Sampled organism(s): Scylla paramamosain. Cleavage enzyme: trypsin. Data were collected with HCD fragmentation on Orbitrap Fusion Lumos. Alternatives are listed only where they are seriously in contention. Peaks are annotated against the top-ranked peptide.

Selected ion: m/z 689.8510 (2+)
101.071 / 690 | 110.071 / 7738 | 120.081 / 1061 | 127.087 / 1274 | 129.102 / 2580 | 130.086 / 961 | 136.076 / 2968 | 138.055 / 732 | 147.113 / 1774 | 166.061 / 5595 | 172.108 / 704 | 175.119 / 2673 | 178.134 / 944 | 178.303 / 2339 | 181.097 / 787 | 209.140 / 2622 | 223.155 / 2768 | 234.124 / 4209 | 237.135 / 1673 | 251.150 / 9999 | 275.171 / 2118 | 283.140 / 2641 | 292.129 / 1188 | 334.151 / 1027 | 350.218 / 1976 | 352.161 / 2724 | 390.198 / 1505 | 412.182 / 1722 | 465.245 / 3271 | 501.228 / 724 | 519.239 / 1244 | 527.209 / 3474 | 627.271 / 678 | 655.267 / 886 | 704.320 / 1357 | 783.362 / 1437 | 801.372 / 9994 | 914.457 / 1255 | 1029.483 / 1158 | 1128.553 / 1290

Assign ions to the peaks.
| m/z | ion |
|---|---|
| 147.113 | y1 |
| 275.171 | y3 |
| 390.198 | y4 |
| 519.239 | y5 |
| 704.320 | y7 |
| 801.372 | y8 |
| 914.457 | y9 |
| 1029.483 | y10 |
| 1128.553 | y11 |
| 251.150 | b2 |
| 350.218 | b3 |
| 465.245 | b4 |
| 129.102 | y1-18 |
| 130.086 | y1-17 |
| 501.228 | y5-18 |
| 783.362 | y8-18 |
| 223.155 | a2 |
| 209.140 | internal HV-28 |
| 237.135 | internal HV |
| 283.140 | internal PGQ |
| 352.161 | internal HVD |
| 412.182 | internal PGQE |
| 527.209 | internal PGQED |
| 101.071 | imm. Q |
| 110.071 | imm. H |

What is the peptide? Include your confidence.
  IHVDIPGQEDGAK: 99%

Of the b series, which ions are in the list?
b2, b3 and b4.

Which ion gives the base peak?
m/z 251.150 is assigned as b2, that is, the first 2 residues (IH), charge 1+.

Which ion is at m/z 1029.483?
For m/z 1029.483, the assignment is y10: the last 10 residues (DIPGQEDGAK), charge 1+.

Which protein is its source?
N-myc downstream regulated (O3P69_004730, A0AAW0UAY8), residues 63 to 75.